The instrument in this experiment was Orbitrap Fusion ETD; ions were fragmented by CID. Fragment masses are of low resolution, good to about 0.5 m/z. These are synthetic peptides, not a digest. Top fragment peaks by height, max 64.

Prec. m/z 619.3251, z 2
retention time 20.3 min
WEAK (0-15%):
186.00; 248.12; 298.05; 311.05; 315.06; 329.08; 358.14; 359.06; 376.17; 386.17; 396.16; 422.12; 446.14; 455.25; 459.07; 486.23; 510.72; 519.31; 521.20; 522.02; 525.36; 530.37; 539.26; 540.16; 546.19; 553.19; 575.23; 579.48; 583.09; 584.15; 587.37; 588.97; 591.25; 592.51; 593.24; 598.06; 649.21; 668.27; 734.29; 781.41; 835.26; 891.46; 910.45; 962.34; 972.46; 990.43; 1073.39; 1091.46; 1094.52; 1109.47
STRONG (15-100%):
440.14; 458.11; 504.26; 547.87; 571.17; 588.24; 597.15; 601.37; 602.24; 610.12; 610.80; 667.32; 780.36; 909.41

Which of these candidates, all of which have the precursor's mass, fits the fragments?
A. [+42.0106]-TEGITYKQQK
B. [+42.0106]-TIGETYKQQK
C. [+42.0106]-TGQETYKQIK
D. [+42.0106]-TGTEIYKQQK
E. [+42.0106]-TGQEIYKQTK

(E)
b and y ions that find a matching peak: 6 for A, 5 for B, 10 for C, 6 for D and 17 for E.

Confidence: high, 85%
Labelled peaks:
610.12	p-18^2+
547.87	y9^2+
667.32	y5
458.11	b4
780.36	y6
909.41	y7
504.26	y4
571.17	b5
440.14	b4-18
359.06	y3-17
668.27	y5 isotope
781.41	y6 isotope
1091.46	b9
376.17	y3
990.43	b8
910.45	y7 isotope
358.14	y3-18
248.12	y2
649.21	y5-18
734.29	b6
455.25	y7^2+
311.05	b3-18
891.46	y7-18
486.23	y4-18
972.46	b8-18
329.08	b3
553.19	b5-18
1094.52	y9
519.31	y8^2+
459.07	b4 isotope
962.34	a8
1073.39	b9-18